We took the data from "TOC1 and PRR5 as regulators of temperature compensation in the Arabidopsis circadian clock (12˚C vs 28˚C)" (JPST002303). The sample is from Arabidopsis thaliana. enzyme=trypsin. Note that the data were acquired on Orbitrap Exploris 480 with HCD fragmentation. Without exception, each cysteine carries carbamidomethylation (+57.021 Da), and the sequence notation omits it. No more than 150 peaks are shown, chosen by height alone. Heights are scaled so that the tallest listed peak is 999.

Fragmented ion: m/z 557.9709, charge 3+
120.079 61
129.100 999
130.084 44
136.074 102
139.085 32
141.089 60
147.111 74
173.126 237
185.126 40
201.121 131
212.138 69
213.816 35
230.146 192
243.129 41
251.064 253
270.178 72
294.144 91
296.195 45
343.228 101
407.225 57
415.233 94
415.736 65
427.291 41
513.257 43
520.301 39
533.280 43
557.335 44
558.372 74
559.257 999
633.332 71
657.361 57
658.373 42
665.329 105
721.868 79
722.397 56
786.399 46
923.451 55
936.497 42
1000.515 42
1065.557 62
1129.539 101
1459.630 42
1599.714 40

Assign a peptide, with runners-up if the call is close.
1. TKLSIEDVEHLLM[Oxidation]K, 99%

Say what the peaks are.
y1-H2O 129.100, b2 230.146, y11++ 665.329, b3 343.228, y9 1129.539, y2 294.144, y12++ 721.868, y1 147.111, b11++ 633.332, b2-H2O 212.138, y5 657.361, y3 407.225, y6 786.399, y1-NH3 130.084, y8-CH4SO 936.497, y4 520.301

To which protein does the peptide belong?
26S proteasome non-ATPase regulatory subunit 13 homolog A (RPN9A, Q8RWF0), residues 309 to 322 (other genes whose proteins hold it: 5).

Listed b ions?
b2, b3 and b11.

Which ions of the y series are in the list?
y1, y2, y3, y4, y5, y6, y9, y11 and y12.

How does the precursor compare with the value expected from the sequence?
From the calculated m/z, 557.9710, an error of -0.3 ppm follows.